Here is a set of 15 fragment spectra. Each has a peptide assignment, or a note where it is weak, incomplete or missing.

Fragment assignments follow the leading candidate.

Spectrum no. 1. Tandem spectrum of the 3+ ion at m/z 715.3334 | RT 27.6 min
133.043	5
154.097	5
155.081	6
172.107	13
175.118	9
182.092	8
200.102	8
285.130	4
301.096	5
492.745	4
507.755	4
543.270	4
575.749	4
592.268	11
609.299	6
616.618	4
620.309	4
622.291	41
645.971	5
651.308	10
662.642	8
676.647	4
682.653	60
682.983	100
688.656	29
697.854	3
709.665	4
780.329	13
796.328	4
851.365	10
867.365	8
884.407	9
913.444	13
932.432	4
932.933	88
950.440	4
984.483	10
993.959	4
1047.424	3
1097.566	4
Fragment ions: 175.118: y1 | 984.483: y9 | 492.745: y9²⁺ | 1097.566: y10 | 913.444: y16²⁺ | 609.299: y16³⁺ | 662.642: y17³⁺ | 1047.424: b9 | 301.096: b3-H2O | 133.043: immonium C(cam)
What it could be:
1. GTC(+57.02)PDC(+57.02)KEVIGGTNHTLER - 60%
Precursor neutral mass: 2142.978 Da

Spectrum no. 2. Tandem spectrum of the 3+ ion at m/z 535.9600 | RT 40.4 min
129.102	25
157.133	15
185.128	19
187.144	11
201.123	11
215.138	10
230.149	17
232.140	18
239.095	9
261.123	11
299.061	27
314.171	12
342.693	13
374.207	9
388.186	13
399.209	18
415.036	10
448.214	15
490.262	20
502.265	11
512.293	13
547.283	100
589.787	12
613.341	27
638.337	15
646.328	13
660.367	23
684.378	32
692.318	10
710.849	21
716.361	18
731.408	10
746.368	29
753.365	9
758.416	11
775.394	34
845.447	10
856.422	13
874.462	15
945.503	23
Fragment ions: 547.283: y6 | 660.367: y7 | 775.394: y8 | 874.462: y9 | 230.149: b2 | 490.262: b4 | 731.408: b6 | 945.503: b8 | 129.102: y1-H2O | 374.207: PYI internal | 502.265: PYIQ internal | 716.361: PYIQVD internal
What it could be:
1. TKPYIQVDIGGGQTK as its M+1 isotope - 90%
Monoisotopic mass: 1603.8570 Da
Bonds covered: 6 of 14
Precursor neutral mass: 1604.858 Da (M+1 peak)
Order not shown by the fragments: T1-K2, P3-Y4, I5-Q6, G10-K15

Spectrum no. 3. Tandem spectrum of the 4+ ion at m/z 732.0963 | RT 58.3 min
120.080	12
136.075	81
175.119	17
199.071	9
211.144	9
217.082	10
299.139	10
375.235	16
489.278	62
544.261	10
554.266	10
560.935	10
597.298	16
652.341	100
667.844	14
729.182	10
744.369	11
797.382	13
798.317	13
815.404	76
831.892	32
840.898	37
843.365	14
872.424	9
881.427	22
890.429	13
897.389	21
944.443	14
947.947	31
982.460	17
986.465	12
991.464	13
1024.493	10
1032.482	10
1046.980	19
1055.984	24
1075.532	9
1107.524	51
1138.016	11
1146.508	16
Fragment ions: 175.119: y1 | 375.235: y3 | 489.278: y4 | 652.341: y5 | 815.404: y6 | 944.443: y7 | 1146.508: y9 | 797.382: b13²⁺ | 840.898: b14²⁺ | 560.935: b14³⁺ | 890.429: b15²⁺ | 947.947: b16²⁺ | 991.464: b17²⁺ | 1055.984: b18²⁺ | 831.892: b14-H2O²⁺ | 881.427: b15-H2O²⁺ | 982.460: b17-H2O²⁺ | 1046.980: b18-H2O²⁺ | 199.071: ES-H2O internal | 211.144: PI internal | 217.082: ES internal | 136.075: immonium Y
What it could be:
1. MMLHKPITLHDM(+15.99)ESVDSEYYNSLR - 30%
2. MM(+15.99)LHKPITLHDMESVDSEYYNSLR - 30%
3. M(+15.99)MLHKPITLHDMESVDSEYYNSLR - 25%
Precursor neutral mass: 2924.356 Da

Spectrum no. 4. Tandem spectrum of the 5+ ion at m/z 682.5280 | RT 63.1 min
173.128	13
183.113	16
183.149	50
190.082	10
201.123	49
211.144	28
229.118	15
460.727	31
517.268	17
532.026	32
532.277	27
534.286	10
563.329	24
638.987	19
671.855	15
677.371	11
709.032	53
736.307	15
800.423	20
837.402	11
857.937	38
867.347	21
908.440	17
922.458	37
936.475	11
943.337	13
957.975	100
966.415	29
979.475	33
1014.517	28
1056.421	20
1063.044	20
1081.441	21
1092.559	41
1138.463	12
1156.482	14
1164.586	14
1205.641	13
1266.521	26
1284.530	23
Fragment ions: 563.329: y4 | 677.371: y5 | 837.402: y6 | 908.440: y7 | 979.475: y8 | 1092.559: y9 | 1205.641: y10 | 671.855: y11²⁺ | 800.423: y14²⁺ | 857.937: y15²⁺ | 922.458: y16²⁺ | 957.975: y17²⁺ | 638.987: y17³⁺ | 1014.517: y18²⁺ | 1063.044: y19²⁺ | 709.032: y19³⁺ | 229.118: b2 | 1156.482: b10 | 1284.530: b11 | 736.307: b6-H2O | 867.347: b7-H2O | 966.415: b8-H2O | 1081.441: b9-H2O | 1138.463: b10-H2O | 1266.521: b11-H2O | 201.123: a2 | 183.149: PL-CO internal | 211.144: PL internal
What it could be:
1. EVLC(+57.02)DHMVDGQPLAEDSGLHIIAAC(+57.02)NPYRK - 99%
Monoisotopic mass: 3407.6061 Da
Precursor error: -0.7 ppm
Bonds covered: 16 of 29
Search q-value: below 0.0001
Precursor neutral mass: 3407.604 Da
Order not shown by the fragments: E1-V2, L3-G10, S17-L19, P27-K30

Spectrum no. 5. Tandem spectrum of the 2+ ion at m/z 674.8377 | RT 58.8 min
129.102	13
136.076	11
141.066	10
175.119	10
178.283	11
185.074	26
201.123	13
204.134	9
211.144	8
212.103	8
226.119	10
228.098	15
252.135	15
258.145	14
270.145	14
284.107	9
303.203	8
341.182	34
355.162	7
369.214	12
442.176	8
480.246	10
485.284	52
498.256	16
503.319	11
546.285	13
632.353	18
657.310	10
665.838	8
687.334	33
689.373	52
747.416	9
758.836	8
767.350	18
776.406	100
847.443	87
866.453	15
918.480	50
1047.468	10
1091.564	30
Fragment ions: 175.119: y1 | 866.453: y7 | 1091.564: y9 | 546.285: y9²⁺ | 355.162: b3
What it could be:
1. QEPQSGFWTLR - 90%
Monoisotopic mass: 1347.6571 Da
Precursor error: +2.7 ppm
Bonds covered: 4 of 10
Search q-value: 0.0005
Precursor neutral mass: 1347.661 Da
Order not shown by the fragments: Q1-E2, S5-L10

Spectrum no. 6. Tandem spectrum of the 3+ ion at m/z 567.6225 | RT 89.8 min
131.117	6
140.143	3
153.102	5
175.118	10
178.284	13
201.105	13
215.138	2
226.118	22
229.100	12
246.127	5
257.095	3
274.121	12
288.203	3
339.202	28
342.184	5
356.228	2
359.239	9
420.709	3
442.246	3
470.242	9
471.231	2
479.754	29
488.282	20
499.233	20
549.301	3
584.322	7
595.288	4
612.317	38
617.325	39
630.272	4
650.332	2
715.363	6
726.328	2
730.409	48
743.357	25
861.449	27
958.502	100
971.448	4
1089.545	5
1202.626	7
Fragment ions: 175.118: y1 | 288.203: y2 | 359.239: y3 | 488.282: y4 | 617.325: y5 | 730.409: y6 | 861.449: y7 | 958.502: y8 | 479.754: y8²⁺ | 1089.545: y9 | 1202.626: y10 | 274.121: b2 | 499.233: b4 | 612.317: b5 | 743.357: b6 | 971.448: b8 | 595.288: b5-NH3 | 726.328: b6-NH3 | 246.127: a2 | 584.322: a5 | 715.363: a6 | 201.105: MP-CO internal | 226.118: PQ internal | 229.100: MP internal | 339.202: PQL internal | 342.184: LMP internal | 470.242: PQLM internal
What it could be:
1. LC(+57.02)PQLMPMLEEALR - 99%
Monoisotopic mass: 1699.8460 Da
Precursor error: -0.2 ppm
Bonds covered: 11 of 13
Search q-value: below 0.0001
Precursor neutral mass: 1699.846 Da
Order not shown by the fragments: L1-C2, P3-Q4

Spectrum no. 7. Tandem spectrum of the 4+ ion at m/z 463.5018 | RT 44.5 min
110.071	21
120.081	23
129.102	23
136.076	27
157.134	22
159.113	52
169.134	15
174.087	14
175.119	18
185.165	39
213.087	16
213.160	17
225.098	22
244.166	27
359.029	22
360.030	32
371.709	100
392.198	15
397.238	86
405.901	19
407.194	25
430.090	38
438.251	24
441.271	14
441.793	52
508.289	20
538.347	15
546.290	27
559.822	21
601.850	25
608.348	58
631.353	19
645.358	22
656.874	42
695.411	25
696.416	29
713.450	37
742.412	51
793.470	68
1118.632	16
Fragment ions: 175.119: y1 | 538.347: y4 | 696.416: y6 | 793.470: y7 | 397.238: y7²⁺ | 1118.632: y10 | 559.822: y10²⁺ | 608.348: y11²⁺ | 405.901: y11³⁺ | 656.874: y12²⁺ | 438.251: y12³⁺ | 407.194: b8-NH3²⁺ | 174.087: a2 | 110.071: immonium H
What it could be:
1. NSLSHPPPDLPGTHLIR - 90%
Monoisotopic mass: 1849.9799 Da
Precursor error: -1.0 ppm
Bonds covered: 7 of 16
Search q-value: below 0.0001
Precursor neutral mass: 1849.978 Da
Order not shown by the fragments: N1-H5, P8-L10, G12-T13, H14-I16

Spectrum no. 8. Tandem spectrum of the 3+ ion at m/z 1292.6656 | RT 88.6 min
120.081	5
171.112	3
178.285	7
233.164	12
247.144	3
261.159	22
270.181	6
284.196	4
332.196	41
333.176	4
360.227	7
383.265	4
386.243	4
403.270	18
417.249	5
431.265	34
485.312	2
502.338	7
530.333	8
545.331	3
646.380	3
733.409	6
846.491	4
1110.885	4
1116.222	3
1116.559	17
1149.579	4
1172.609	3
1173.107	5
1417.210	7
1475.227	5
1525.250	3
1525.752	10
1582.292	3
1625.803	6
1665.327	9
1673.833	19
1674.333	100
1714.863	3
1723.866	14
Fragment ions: 333.176: y3 | 545.331: y5 | 646.380: y6 | 733.409: y7 | 846.491: y8 | 1172.609: y23²⁺ | 1417.210: y28²⁺ | 1525.250: y30²⁺ | 1673.833: y33²⁺ | 261.159: b2 | 332.196: b3 | 431.265: b4 | 530.333: b5 | 1665.327: y33-NH3²⁺ | 1714.863: y34-NH3²⁺ | 233.164: a2 | 403.270: a4 | 502.338: a5 | 171.112: AV internal | 270.181: AVV internal | 284.196: LAV internal | 383.265: LAVV internal | 120.081: immonium F | 1173.107: y23²⁺ isotope | 1525.752: y30²⁺ isotope
What it could be:
1. FLAVVPSLTDSSESVSGQRPNTSVEQGSGLLSTLVGEK - 90%
Monoisotopic mass: 3874.9800 Da
Precursor error: -1.3 ppm
Bonds covered: 12 of 37
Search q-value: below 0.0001
Precursor neutral mass: 3874.975 Da
Order not shown by the fragments: F1-L2, P6-L8, T9-D10, S11-V15, S16-L30, L34-V35, G36-K38

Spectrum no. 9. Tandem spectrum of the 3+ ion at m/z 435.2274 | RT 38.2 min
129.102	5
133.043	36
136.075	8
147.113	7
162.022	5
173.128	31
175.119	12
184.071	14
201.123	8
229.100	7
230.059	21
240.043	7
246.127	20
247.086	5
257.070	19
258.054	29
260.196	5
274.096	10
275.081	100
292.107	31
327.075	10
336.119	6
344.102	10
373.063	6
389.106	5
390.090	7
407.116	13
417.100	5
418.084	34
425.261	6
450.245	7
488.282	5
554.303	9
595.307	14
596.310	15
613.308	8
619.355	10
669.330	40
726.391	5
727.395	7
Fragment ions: 175.119: y1
What it could be:
1. NWRLTDTEIR - 60%
Precursor neutral mass: 1302.660 Da

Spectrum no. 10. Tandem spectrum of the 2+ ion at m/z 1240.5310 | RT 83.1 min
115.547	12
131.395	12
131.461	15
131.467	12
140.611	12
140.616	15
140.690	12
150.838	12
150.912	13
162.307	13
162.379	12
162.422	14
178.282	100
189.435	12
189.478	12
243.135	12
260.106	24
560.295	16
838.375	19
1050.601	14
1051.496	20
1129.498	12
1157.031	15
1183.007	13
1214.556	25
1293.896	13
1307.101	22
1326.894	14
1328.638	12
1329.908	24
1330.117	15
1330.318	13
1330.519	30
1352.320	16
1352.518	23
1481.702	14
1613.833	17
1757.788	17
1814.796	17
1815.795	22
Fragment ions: 560.295: y4 | 838.375: y6 | 1051.496: y8 | 1214.556: y9 | 1757.788: y14 | 1814.796: y15 | 1815.795: y15 isotope
What it could be:
1. GMDSGFAGGEDEIYNVYDQAWR - 90%
Monoisotopic mass: 2479.0387 Da
Precursor error: +3.5 ppm
Bonds covered: 6 of 21
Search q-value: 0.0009
Precursor neutral mass: 2479.047 Da
Order not shown by the fragments: G1-A7, G9-I13, N15-V16, Y17-D18, Q19-R22

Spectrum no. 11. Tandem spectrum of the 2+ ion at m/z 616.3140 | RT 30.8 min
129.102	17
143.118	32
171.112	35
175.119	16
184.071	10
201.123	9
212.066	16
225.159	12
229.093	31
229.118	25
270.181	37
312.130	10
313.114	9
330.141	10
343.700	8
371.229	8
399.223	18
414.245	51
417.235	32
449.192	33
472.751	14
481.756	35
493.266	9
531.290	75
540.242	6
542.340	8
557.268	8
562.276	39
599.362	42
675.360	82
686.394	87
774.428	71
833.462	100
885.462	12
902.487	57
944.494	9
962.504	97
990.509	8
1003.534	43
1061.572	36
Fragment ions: 175.119: y1 | 449.192: y3 | 562.276: y4 | 675.360: y5 | 774.428: y6 | 902.487: y7 | 1003.534: y8 | 229.093: b2 | 330.141: b3 | 557.268: b5 | 885.462: y7-NH3 | 493.266: y8-H2O²⁺ | 212.066: b2-NH3 | 312.130: b3-H2O | 313.114: b3-NH3 | 540.242: b5-NH3
What it could be:
1. NNTQVLINC(+57.02)R - 99%
Monoisotopic mass: 1230.6139 Da
Precursor error: -0.4 ppm
Bonds covered: 7 of 9
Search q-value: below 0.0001
Precursor neutral mass: 1230.613 Da
Order not shown by the fragments: N8-C9

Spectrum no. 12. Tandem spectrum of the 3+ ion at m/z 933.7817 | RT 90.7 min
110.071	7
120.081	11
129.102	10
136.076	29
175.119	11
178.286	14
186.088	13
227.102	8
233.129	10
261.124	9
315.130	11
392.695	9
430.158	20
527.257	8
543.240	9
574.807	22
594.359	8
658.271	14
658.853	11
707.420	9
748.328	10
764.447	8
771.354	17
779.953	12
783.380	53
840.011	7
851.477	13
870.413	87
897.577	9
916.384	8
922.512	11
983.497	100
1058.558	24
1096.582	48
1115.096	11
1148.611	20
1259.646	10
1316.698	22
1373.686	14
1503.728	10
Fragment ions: 175.119: y1 | 783.380: y6 | 870.413: y7 | 983.497: y8 | 1096.582: y9 | 1259.646: y10 | 1373.686: y11 | 186.088: b2 | 315.130: b3 | 430.158: b4 | 543.240: b5 | 658.271: b6 | 771.354: b7 | 120.081: immonium F | 136.076: immonium Y
What it could be:
1. NAEDLDIGQNNIENYIISPNSYFR - 99%
Monoisotopic mass: 2798.3148 Da
Precursor error: +3.0 ppm
Bonds covered: 13 of 23
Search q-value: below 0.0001
Precursor neutral mass: 2798.323 Da
Order not shown by the fragments: N1-A2, G8-E13, P19-F23

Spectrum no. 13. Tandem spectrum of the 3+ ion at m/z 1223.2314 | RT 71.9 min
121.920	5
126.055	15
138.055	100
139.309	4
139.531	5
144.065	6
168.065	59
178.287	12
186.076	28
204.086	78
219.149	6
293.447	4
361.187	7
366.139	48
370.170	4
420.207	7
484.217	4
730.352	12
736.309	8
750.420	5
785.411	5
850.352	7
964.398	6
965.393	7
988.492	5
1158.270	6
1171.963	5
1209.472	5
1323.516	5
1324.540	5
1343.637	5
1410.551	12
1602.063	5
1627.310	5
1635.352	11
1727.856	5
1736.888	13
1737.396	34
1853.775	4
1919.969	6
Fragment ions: 420.207: y4 | 736.309: y8 | 850.352: y9 | 964.398: y10 | 1209.472: y12 | 1323.516: y13 | 1410.551: y14 | 361.187: b3 | 730.352: b7 | 1343.637: b13-NH3 | 219.149: a2 | 965.393: y10 isotope
What it could be:
1. FVNPSGQPTPYATTQLIQSNLSNNMNNGSGDSGEK - 90%
Monoisotopic mass: 3666.6856 Da
Precursor error: -3.6 ppm
Bonds covered: 9 of 34
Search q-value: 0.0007
Precursor neutral mass: 3666.672 Da
Order not shown by the fragments: F1-N3, P4-Q7, P8-L21, N24-M25, G28-D31, S32-K35

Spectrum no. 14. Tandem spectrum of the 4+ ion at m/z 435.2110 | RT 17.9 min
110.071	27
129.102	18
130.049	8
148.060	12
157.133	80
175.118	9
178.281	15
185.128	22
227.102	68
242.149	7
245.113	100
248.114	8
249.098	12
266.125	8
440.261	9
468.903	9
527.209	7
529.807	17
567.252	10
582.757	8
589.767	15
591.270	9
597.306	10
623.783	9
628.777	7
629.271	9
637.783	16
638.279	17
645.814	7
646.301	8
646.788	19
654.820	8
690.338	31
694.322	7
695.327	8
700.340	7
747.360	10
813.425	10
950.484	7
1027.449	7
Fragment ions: 148.060: y1 | 245.113: y2 | 185.128: b2 | 700.340: b6 | 813.425: b7 | 950.484: b8 | 597.306: b10²⁺ | 690.338: b12²⁺ | 747.360: b13²⁺ | 130.049: y1-H2O | 227.102: y2-H2O | 527.209: y5-H2O | 157.133: a2 | 242.149: LQ internal | 266.125: QH internal | 110.071: immonium H
What it could be:
1. ALQHSYLHKDEGNPE - 99%
Monoisotopic mass: 1736.8118 Da
Precursor error: +1.8 ppm
Bonds covered: 8 of 14
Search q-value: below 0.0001
Precursor neutral mass: 1736.815 Da
Order not shown by the fragments: A1-L2, Q3-Y6, K9-D10, E11-G12

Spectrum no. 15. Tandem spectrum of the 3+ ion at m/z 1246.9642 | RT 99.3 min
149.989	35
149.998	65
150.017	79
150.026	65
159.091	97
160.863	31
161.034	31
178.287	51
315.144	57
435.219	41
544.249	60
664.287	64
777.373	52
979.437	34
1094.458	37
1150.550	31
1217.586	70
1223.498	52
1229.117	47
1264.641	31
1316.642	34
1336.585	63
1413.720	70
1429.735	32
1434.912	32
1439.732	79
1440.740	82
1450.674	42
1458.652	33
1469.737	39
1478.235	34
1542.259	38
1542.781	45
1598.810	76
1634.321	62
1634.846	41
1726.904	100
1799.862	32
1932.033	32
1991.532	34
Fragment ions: 435.219: y5 | 664.287: y8 | 777.373: y9 | 979.437: y11 | 1094.458: y12 | 1223.498: y13 | 1336.585: y14 | 544.249: b5 | 1439.732: b13 | 159.091: immonium W | 1440.740: b13 isotope
What it could be:
1. SAWQALEQGQLARPGFPEPLLILEDSDLGGDSGSGK - 90%
Monoisotopic mass: 3737.8537 Da
Precursor error: +4.6 ppm
Bonds covered: 9 of 35
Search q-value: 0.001
Precursor neutral mass: 3737.871 Da
Order not shown by the fragments: S1-A5, L6-R13, P14-I22, S26-D27, G29-D31, S32-K36

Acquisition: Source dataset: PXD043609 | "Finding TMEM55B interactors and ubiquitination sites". Taxonomy: Homo sapiens. Digestion protease: trypsin. The spectra come from Orbitrap Fusion Lumos, and fragmentation was by HCD.